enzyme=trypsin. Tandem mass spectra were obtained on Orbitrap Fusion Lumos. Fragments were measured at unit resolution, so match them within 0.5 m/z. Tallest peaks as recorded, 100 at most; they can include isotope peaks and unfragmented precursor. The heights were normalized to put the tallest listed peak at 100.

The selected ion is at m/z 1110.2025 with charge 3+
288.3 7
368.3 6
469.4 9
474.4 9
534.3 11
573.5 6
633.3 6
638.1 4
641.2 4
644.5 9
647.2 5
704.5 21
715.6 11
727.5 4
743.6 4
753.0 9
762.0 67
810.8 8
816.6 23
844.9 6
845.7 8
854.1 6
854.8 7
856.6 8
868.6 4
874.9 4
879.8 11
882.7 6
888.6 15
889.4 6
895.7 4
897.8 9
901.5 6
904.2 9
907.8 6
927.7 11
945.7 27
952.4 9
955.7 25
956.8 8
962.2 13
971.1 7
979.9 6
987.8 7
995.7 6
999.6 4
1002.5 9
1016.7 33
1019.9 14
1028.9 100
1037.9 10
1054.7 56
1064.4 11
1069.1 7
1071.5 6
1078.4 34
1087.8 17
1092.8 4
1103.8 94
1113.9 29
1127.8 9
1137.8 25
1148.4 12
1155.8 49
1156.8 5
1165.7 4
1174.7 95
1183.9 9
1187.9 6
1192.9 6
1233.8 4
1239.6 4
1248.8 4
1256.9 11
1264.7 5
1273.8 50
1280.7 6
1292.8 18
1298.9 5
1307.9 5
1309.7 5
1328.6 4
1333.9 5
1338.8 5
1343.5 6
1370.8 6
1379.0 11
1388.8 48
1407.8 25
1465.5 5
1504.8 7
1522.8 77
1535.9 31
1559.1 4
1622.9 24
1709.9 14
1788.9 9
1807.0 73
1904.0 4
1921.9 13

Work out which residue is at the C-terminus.
The residue is arginine (R).

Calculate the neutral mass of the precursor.
3327.586 Da, calculated as (m/z − 1.00728) × 3.

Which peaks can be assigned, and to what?
y2 288.3
y4 474.4
y5 573.5
y6 644.5
y7 715.6
y8 816.6
y9 945.7
y10 1016.7
y11 1103.8
y12 1174.7
y13 1273.8
y14 1388.8
y15 1535.9
y16 1622.9
y17 1709.9
y18 1807.0
y18²⁺ 904.2
y19 1921.9
y21²⁺ 1087.8
y23²⁺ 1187.9
b6 727.5
b7 856.6
b8 955.7
b9 1054.7
b10 1155.8
b11 1292.8
b12 1407.8
b12²⁺ 704.5
b13 1522.8
b13²⁺ 762.0
b14²⁺ 810.8
b15²⁺ 854.1
b16²⁺ 897.8
b17²⁺ 971.1
b18²⁺ 1028.9
b19²⁺ 1078.4
b20²⁺ 1113.9
b22²⁺ 1192.9
b24²⁺ 1307.9
b25²⁺ 1343.5
b26²⁺ 1379.0
y10-NH3 999.6
y19-H2O 1904.0
b10-H2O 1137.8
b13-H2O 1504.8
b16-H2O²⁺ 888.6
b19-H2O²⁺ 1069.1
b21-H2O²⁺ 1148.4
b22-H2O²⁺ 1183.9
b24-H2O²⁺ 1298.9
a10 1127.8
a11 1264.7
y9-H2O or a8 927.7
b8 M+1 956.8
b10 M+1 1156.8

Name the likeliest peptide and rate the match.
IENVDREVVTHDDPSSFDVASAETAAVGELR
Confidence: 0.99
Other contenders: n/a

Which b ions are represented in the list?
b6, b7, b8, b9, b10, b11, b12, b13, b14, b15, b16, b17, b18, b19, b20, b22, b24, b25 and b26.